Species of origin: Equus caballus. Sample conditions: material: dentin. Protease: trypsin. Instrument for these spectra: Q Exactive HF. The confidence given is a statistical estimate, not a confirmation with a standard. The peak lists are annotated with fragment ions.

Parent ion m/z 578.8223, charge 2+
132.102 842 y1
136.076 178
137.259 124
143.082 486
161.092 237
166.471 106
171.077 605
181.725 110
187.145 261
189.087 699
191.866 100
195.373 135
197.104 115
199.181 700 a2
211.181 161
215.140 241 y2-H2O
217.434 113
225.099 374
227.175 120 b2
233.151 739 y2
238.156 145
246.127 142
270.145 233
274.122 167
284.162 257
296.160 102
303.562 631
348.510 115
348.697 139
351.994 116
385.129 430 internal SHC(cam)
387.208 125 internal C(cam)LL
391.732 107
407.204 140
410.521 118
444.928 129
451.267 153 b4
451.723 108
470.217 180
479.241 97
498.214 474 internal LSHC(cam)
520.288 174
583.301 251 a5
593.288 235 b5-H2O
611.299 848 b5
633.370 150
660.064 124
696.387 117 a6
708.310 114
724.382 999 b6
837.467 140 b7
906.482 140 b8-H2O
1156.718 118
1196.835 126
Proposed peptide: LLSHC(cam)LLSTL (99%)
Modified residues: carbamidomethylation on C5; Calculated mass: 1155.6322 Da; Mass error: -1.8 ppm; Matched intensity: 47%; Backbone bonds with an ion: 7 of 9; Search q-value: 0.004; Neutral mass: 1155.630 Da